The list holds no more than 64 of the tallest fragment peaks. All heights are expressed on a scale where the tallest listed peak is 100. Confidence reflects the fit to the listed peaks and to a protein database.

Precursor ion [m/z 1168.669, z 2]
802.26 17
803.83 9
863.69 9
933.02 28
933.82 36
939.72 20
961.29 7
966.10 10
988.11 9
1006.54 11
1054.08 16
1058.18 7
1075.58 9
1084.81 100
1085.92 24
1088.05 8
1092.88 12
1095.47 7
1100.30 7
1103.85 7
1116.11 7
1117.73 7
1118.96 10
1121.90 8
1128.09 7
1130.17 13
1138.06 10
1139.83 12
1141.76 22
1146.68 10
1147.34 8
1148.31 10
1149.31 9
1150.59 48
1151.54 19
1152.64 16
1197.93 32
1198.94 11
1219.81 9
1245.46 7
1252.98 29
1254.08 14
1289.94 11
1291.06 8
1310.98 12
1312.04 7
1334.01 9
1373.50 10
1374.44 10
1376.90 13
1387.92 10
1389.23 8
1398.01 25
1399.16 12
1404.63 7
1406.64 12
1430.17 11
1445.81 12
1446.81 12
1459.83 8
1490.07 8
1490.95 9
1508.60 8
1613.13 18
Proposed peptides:
* VIGIDLLSQSLLPAIVELAEDK (strong, 90%)
Modifications: none; Elemental formula: C106H182N24O34; Calculated monoisotopic mass: 2335.3250 Da; Bond coverage: 6 of 21; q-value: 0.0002; Measured neutral mass: 2335.323 Da; Order not shown by the fragments: V1-L6, S8-Q9, P13-K22
Peak annotations:
1084.81 y10
1197.93 y11
1252.98 b12
1398.01 y13
1085.92 y10 13C
939.72 b9
1613.13 y15
1254.08 b12 13C
1399.16 y13 13C
1139.83 b11
1310.98 y12
1198.94 y11 13C
863.69 y16^2+
1121.90 b11-H2O
1312.04 y12 13C

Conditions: The sample is from Selaginella moellendorffii. Sample details: run type: fraction series; material: green tissue; extract: native protein extract, size exclusion chromatography; fraction: SEC fraction 20. Proteolysis: trypsin. Which instrument? Orbitrap Fusion Lumos. Fragment tolerance: 0.5 m/z.